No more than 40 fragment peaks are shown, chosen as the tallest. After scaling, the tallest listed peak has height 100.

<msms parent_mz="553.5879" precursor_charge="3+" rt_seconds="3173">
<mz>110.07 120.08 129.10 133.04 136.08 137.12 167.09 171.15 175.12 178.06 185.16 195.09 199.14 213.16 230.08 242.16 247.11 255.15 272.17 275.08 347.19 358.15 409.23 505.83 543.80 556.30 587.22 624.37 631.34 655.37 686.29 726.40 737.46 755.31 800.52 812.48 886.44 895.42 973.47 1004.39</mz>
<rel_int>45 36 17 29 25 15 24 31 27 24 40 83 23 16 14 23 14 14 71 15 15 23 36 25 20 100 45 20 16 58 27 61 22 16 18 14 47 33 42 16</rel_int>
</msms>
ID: GHYNN[Deamidated]VSC[Carbamidomethyl]AVFHPR 70% / GHYN[Deamidated]NVSC[Carbamidomethyl]AVFHPR 30%
The doubt is over which residue is modified.
From protein: Coatomer subunit alpha (COPA, P53621)
Protein positions: 247-260
Species: Homo sapiens
Peaks accounted for, assuming the first: 175.12 y1; 272.17 y2; 409.23 y3; 556.30 y4; 655.37 y5; 726.40 y6; 886.44 y7; 973.47 y8; 195.09 b2; 358.15 b3; 587.22 b5; 686.29 b6; 1004.39 b9; 255.15 y2-NH3; 755.31 b7-H2O; 167.09 a2; 230.08 int(NN[Deamidated]); 110.07 imm(H); 120.08 imm(F); 133.04 imm(C(cam)); 136.08 imm(Y)

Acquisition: The sample originates from Homo sapiens. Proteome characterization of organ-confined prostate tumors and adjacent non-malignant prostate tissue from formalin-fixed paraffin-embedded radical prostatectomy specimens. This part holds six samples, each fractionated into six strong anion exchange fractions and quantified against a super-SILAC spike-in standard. The sample: material: prostate tissue, FFPE radical prostatectomy; extract: whole cell protein extract, FASP digest; method: super-SILAC spike-in, SAX fractionation, Q Exactive. The protease used was trypsin. Method used for fragmentation: HCD.